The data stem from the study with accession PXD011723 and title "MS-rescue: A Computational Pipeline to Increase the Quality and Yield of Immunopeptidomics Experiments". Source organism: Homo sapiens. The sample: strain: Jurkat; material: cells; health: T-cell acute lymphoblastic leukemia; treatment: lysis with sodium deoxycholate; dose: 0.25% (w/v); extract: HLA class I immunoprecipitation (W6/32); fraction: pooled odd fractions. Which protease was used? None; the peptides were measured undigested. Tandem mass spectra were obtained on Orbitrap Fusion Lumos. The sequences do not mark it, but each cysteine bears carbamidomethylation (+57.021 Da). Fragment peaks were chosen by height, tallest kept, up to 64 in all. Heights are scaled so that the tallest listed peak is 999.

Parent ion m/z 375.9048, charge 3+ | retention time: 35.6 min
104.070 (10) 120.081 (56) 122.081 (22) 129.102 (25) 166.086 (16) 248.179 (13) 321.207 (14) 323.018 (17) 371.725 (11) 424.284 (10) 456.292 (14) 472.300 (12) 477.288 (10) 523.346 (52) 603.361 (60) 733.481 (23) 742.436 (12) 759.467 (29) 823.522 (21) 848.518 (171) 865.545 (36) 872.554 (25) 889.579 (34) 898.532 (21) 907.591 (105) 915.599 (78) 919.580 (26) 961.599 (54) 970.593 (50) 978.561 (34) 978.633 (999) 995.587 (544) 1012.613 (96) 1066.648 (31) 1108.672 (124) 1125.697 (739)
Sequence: LPRRPLRAF
ID confidence: 0.99
Mass error: -0.5 ppm
Intensity explained: 48%
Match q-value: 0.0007
Taxon: Homo sapiens
Observed mass: 1124.693 Da
Annotation:
F immonium	120.081
y1	166.086
y6-NH3^2	371.725
b8-NH3^2	472.300
b4	523.346
y5	603.361
b6	733.481
y6-NH3	742.436
y6	759.467
b7-NH3	872.554
b7	889.579
y7-NH3	898.532
y8-NH3	995.587
y8	1012.613
precursor	1125.697